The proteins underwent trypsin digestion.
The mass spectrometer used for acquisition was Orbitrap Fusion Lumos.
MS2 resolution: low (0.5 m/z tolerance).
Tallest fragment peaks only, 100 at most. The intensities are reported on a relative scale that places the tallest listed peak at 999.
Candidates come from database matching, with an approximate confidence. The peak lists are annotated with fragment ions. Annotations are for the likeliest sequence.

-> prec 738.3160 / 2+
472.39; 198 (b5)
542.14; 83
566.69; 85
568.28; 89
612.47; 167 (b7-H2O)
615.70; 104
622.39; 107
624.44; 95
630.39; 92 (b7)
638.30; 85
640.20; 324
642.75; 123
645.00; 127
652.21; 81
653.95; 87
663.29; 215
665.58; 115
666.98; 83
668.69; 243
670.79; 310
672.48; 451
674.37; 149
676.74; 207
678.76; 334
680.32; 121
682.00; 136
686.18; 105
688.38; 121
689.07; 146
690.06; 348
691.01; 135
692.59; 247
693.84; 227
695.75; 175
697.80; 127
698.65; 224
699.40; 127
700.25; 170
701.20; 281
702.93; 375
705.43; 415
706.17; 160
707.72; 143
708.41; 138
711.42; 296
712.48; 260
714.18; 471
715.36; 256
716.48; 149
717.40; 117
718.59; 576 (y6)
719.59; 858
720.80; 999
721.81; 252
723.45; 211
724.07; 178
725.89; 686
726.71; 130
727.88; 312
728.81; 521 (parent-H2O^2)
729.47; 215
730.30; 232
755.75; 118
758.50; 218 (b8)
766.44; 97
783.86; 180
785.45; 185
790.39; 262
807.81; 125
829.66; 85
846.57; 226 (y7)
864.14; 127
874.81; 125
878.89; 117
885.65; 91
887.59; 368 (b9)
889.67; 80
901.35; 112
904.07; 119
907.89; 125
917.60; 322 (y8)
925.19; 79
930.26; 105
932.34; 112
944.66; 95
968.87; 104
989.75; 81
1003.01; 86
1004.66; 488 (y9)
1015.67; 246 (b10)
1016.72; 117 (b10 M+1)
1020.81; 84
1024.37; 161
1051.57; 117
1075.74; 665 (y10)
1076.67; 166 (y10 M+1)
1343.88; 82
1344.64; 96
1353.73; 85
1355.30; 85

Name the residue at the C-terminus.
N, asparagine.

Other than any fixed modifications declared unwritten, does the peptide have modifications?
Negative.

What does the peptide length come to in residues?
It has 14 residues.

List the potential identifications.
SSPEASAQEQQEAN 0.98